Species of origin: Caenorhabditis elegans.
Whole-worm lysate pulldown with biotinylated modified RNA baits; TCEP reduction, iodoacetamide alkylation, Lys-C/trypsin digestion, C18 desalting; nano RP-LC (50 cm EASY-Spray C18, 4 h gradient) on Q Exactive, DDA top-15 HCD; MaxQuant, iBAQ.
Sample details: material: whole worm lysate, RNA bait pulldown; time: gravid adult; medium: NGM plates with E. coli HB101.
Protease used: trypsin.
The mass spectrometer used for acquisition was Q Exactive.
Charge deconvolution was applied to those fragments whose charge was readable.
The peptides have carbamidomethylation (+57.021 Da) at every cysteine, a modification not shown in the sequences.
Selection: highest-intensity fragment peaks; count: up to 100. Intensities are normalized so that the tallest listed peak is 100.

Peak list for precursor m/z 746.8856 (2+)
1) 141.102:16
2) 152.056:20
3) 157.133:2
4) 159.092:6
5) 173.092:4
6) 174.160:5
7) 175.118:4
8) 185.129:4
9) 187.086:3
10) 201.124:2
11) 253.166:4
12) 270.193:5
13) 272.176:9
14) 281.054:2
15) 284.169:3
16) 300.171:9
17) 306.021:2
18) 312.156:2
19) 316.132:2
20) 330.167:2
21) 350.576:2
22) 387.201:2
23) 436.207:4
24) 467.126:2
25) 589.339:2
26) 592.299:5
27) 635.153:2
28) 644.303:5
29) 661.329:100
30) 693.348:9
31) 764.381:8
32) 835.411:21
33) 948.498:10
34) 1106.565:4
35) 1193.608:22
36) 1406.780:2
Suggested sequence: LWSSAIAATGVDSSK
Conf.: confident, 99%
Modified residues: none
Chemical formula: C65H105N17O23
Intensity explained: 36%
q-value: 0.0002
Protein's organism: Caenorhabditis elegans
Measured neutral mass: 1491.757 Da
Order not fixed by the main ion series: L1-W2, S4-A5, G10-V11, D12-K15
Interpreted peaks: y4 = 436.207; y6 = 592.299; y7 = 693.348; y8 = 764.381; y9 = 835.411; y10 = 948.498; y12 = 1106.565; y13 = 1193.608; b2 = 300.171; b3 = 387.201; a2 = 272.176; imm W = 159.092